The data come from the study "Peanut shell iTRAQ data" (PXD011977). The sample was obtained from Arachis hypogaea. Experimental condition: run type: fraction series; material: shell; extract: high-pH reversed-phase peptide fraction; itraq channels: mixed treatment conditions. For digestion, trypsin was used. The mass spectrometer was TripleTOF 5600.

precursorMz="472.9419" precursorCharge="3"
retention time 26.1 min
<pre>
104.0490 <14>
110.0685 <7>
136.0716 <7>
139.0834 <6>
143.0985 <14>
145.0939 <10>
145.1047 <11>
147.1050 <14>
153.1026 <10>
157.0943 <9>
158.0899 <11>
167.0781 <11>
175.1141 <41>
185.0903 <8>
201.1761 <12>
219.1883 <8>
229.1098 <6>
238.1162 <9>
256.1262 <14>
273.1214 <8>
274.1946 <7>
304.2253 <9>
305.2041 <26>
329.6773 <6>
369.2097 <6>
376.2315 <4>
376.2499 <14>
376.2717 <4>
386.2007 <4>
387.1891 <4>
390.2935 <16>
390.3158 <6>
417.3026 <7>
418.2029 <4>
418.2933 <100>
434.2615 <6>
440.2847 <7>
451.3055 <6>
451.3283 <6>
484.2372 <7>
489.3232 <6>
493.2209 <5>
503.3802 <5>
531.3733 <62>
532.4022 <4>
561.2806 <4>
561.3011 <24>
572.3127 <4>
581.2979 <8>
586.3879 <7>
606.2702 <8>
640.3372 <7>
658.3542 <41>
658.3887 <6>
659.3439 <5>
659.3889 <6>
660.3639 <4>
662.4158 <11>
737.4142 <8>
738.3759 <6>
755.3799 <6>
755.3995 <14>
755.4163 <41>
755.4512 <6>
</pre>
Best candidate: (+304.21)-IIMPPSALDR
P(correct): 99%
Next best: none in contention
Molecular formula: C56[13C]7H109N16[15N]O17S; Theoretical neutral mass: 1415.8113 Da; Precursor mass error: -5.3 ppm; Intensity explained: 42%; Order taken from the database: S6-R10
Identified fragments: 561.3011 -> y5, 658.3542 -> y6, 329.6773 -> y6 2+, 755.3995 -> y7, 418.2933 -> b1, 531.3733 -> b2, 662.4158 -> b3, 158.0899 -> y1-NH3, 386.2007 -> y3-NH3, 640.3372 -> y6-H2O, 738.3759 -> y7-NH3, 503.3802 -> a2, 238.1162 -> internal PSA-H2O, 256.1262 -> internal PSA, 369.2097 -> internal PSAL, 484.2372 -> internal PSALD